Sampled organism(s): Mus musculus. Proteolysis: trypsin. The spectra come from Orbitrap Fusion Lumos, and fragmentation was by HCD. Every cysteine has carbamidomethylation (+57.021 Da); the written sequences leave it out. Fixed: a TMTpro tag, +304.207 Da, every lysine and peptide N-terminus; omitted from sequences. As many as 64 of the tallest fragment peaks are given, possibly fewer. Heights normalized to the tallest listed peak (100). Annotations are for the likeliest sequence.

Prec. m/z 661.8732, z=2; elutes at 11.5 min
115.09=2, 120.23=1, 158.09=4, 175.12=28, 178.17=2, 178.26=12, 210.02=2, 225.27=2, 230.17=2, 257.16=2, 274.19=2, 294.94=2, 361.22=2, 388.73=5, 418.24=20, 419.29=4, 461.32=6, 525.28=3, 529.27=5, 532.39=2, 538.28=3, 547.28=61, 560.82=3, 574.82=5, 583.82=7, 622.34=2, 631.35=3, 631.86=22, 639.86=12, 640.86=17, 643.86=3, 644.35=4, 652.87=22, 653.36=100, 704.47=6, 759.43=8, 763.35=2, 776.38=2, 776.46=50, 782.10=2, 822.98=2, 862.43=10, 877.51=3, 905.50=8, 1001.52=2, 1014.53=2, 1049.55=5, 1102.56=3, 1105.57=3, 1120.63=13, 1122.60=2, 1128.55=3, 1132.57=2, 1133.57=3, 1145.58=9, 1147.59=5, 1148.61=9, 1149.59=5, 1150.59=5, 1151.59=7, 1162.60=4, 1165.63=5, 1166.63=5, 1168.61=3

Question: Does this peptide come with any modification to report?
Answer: Negative.

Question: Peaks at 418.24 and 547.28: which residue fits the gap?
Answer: The step is 129.04; glutamate (E) has residue mass 129.04 and matches it.

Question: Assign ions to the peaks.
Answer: 158.09 y1-NH3, 175.12 y1, 257.16 y2-NH3, 274.19 y2, 361.22 y3, 388.73 b4^2, 418.24 y4, 461.32 b1, 525.28 b7^2, 529.27 y5-H2O, 532.39 a2, 547.28 y5, 574.82 b8^2, 652.87 p-H2O^2, 653.36 p-NH3^2, 759.43 b4-NH3, 763.35 y7, 776.46 b4, 862.43 y8, 877.51 a5, 905.50 b5, 1049.55 b7

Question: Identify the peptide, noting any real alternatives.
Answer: RVTDEGSVR
Confidence: confident, 99%
Lower-ranked matches: n/a